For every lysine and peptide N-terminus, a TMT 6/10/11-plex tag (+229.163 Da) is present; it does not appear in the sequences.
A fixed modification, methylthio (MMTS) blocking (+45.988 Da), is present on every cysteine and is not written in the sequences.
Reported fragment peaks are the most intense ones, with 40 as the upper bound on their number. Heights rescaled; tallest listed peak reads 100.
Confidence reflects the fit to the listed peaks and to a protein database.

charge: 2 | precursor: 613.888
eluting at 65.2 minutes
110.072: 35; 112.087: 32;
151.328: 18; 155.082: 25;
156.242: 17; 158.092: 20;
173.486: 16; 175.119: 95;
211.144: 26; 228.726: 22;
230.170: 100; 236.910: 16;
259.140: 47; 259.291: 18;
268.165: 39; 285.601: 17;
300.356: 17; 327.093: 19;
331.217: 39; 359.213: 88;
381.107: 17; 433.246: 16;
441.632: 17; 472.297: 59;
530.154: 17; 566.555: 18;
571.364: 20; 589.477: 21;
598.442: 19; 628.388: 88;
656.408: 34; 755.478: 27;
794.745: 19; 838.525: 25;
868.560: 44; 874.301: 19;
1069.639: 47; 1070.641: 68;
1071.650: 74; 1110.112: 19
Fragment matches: 175.119 [y1 +R]; 656.408 [y6]; 755.478 [y7 +V]; 868.560 [y8 +L]; 359.213 [b1 +E]; 472.297 [b2 +L]; 571.364 [b3 +V]; 628.388 [b4 +G]; 838.525 [b6 +PL]; 158.092 [y1-NH3]; 259.140 [y2-NH3]; 331.217 [a1]; 155.082 [int(GP)]; 211.144 [int(PL)]; 268.165 [int(GPL)]; 112.087 [immonium R-NH3]; 230.170 [cleaved tag]
Possible peptides: {"ELVGPLLTR": "99%"}
Mods: only the fixed ones
Molecular formula: C53[13C]4H100N13[15N]O15
Theoretical neutral mass: 1225.7597 Da
Share of listed intensity explained: 59%
Bonds covered: 6 of 8
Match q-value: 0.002
Organism: Oryctolagus cuniculus
Observed mass: 1225.761 Da
Residues whose order the peaks leave open: P5-L6, L7-T8

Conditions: Taxon: Oryctolagus cuniculus. Sample conditions: strain: New Zealand White; material: left ventricular myocardium; tmt channels: daunorubicin-treated and saline control, 3 animals each. Protease: trypsin. Peptides were fragmented with HCD and the spectra were recorded on Q Exactive.